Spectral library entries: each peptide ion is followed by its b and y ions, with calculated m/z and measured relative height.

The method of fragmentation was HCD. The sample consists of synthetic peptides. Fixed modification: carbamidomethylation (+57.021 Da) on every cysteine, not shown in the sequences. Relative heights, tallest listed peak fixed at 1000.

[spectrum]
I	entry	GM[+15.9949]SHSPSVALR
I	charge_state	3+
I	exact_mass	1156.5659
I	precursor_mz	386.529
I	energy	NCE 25
{144.605, 1} y2++
{175.119, 120} y1
{180.124, 47} y3++
{205.064, 40} b2
{215.081, 8} b4++
{229.658, 42} y4++
{258.597, 24} b5++
{288.203, 205} y2
{292.096, 2} b3
{307.124, 22} b6++
{321.700, 130} y6++
{350.640, 44} b7++
{359.240, 1000} y3
{365.216, 9} y7++
{400.174, 10} b8++
{429.155, 29} b4
{433.746, 18} y8++
{435.692, 3} b9++
{458.309, 340} y4
{477.262, 156} y9++
{516.187, 78} b5
{545.341, 167} y5
{550.779, 8} y10++
{613.240, 5} b6
{642.393, 117} y6
{700.272, 127} b7
{729.425, 66} y7
{799.340, 17} b8
{870.377, 2} b9

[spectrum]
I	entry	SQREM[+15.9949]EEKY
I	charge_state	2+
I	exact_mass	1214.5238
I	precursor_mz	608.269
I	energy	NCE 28
{182.081, 78} y1
{216.098, 53} b2
{310.176, 242} y2
{372.199, 50} b3
{439.219, 125} y3
{453.685, 79} b7++
{501.242, 38} b4
{517.732, 294} b8++
{568.261, 40} y4
{648.277, 80} b5
{777.320, 337} b6
{906.362, 1000} b7
{1034.457, 66} b8

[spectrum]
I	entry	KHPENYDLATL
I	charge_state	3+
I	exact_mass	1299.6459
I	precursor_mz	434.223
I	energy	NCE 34
{132.102, 1000} y1
{233.150, 559} y2
{246.632, 16} b4++
{266.161, 314} b2
{303.653, 26} b5++
{385.185, 47} b6++
{442.698, 556} b7++
{492.257, 56} b4
{499.241, 149} b8++
{534.759, 28} b9++
{606.299, 89} b5
{769.363, 31} b6
{884.390, 382} b7
{997.474, 98} b8
{1068.511, 45} b9

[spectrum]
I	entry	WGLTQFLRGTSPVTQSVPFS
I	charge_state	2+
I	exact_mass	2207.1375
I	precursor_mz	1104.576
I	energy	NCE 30
{244.108, 135} b2
{253.118, 197} y2
{350.171, 1000} y3
{357.192, 57} b3
{449.239, 55} y4
{458.240, 25} b4
{586.298, 25} b5
{624.330, 19} b11++
{672.857, 22} b12++
{722.391, 31} b13++
{733.367, 21} b6
{765.378, 8} y7
{772.915, 40} b14++
{836.944, 25} b15++
{846.451, 9} b7
{864.446, 5} y8
{880.460, 27} b16++
{929.994, 5} b17++
{961.499, 9} y9
{1002.552, 76} b8
{1059.573, 18} b9
{1160.621, 72} b10
{1247.653, 161} b11
{1362.701, 16} y13
{1443.774, 114} b13
{1475.785, 11} y14
{1544.822, 35} b14
{1622.854, 10} y15
{1672.881, 15} b15
{1759.913, 28} b16
{1858.981, 102} b17